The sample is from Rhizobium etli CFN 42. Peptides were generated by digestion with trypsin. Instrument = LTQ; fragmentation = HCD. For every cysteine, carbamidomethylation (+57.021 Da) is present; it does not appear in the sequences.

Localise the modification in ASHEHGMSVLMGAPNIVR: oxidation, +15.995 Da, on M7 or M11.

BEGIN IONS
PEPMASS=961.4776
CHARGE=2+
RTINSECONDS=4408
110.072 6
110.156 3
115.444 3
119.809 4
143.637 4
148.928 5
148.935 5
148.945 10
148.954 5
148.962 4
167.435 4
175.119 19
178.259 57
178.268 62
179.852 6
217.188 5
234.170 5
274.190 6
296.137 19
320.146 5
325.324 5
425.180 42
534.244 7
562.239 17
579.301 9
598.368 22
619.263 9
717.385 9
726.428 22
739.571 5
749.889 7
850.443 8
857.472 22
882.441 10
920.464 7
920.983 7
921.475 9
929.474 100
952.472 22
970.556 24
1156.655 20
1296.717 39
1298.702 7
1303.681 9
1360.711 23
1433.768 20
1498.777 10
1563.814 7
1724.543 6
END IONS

The location is M7: ASHEHGM(+15.99)SVLMGAPNIVR. A modification at M7 accounts for y8 at 857.472, y9 at 970.556 and y11 at 1156.655, whereas one at M11 does not.

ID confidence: 0.99
Ions assigned: 110.07 -> Imm-H, 175.12 -> y1, 274.19 -> y2, 296.14 -> b3, 425.18 -> b4, 534.24 -> a5, 562.24 -> b5, 598.37 -> y5, 619.26 -> b6, 726.43 -> y7, 850.44 -> y16-CH4SO^2, 857.47 -> y8, 882.44 -> y16^2, 929.47 -> p-CH4SO^2, 952.47 -> p-H2O^2, 970.56 -> y9, 1156.66 -> y11, 1296.72 -> y13-CH4SO, 1303.68 -> y12, 1360.71 -> y13, 1433.77 -> y14-CH4SO